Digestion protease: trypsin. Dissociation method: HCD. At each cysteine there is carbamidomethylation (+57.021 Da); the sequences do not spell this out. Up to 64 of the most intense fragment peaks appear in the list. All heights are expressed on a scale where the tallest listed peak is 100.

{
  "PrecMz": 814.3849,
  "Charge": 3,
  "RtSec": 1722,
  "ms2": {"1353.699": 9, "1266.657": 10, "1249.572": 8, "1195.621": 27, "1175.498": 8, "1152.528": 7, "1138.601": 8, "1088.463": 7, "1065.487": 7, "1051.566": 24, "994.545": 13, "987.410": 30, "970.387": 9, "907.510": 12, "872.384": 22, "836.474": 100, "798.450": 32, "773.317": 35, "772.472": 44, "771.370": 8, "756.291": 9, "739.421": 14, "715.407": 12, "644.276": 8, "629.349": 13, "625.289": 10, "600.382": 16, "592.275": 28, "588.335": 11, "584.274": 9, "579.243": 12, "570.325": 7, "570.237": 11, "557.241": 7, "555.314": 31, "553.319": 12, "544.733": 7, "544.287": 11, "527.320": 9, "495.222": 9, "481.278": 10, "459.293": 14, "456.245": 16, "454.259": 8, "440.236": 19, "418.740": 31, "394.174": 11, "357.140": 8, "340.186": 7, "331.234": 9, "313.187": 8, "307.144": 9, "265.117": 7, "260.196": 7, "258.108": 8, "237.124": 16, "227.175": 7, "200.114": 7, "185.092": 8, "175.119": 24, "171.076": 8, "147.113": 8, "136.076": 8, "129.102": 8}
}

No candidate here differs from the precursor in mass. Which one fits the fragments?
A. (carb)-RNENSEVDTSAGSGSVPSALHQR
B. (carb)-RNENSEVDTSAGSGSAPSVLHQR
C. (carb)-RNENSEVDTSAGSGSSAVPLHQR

B, that is, (carb)-RNENSEVDTSAGSGSAPSVLHQR. Ion types: b and y; matched: 20 for A, 23 for B and 20 for C.

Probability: 99%
Fragment matches:
y1 175.119
int(PS) 185.092
b1 200.114
y7^2 418.740
y3 440.236
y8^2 454.259
b9^2 544.733
y4 553.319
b4 557.241
b10-18^2 579.243
b5 644.276
y6 739.421
b6-17 756.291
b6 773.317
y7 836.474
b7 872.384
y8 907.510
b8-17 970.387
b8 987.410
y9 994.545
y10 1051.566
b9 1088.463
y11 1138.601
b10 1175.498
y12 1195.621
y13 1266.657
y14 1353.699